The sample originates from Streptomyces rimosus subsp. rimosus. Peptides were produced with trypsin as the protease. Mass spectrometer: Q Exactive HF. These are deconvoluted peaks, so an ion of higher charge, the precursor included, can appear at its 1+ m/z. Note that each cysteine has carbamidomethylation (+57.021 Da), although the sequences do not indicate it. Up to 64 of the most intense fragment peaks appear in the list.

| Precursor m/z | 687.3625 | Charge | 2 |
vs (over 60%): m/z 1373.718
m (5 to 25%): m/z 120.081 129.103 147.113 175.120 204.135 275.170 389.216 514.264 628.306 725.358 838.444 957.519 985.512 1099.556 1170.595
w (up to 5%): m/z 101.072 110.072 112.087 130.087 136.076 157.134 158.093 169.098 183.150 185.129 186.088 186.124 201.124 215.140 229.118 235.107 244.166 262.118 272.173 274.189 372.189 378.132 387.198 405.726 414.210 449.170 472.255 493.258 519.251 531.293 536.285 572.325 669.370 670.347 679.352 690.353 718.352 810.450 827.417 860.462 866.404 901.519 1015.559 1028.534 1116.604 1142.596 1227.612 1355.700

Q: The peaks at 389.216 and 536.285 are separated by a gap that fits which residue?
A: Observed 147.069, residue mass 147.068, matched to phenylalanine (F).

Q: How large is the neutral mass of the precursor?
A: (m/z − 1.00728) × 2 = 1372.710 Da.

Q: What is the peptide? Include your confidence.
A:
  RLEDNPLFNAGK: near certain, 99%

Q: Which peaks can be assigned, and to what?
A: 112.087 -> R-NH3 immonium | 120.081 -> F immonium | 129.103 -> y1-H2O | 130.087 -> y1-NH3 | 147.113 -> y1 | 186.124 -> y2-H2O | 204.135 -> y2 | 275.170 -> y3 | 372.189 -> y4-NH3 | 389.216 -> y4 | 472.255 -> internal NPLF | 493.258 -> b8++ | 514.264 -> b4 | 536.285 -> y5 | 628.306 -> b5 | 725.358 -> b6 | 810.450 -> a7 | 838.444 -> b7 | 860.462 -> y8 | 957.519 -> a8 | 985.512 -> b8 | 1099.556 -> b9 | 1142.596 -> a10 | 1170.595 -> b10 | 1227.612 -> b11 | 1373.718 -> precursor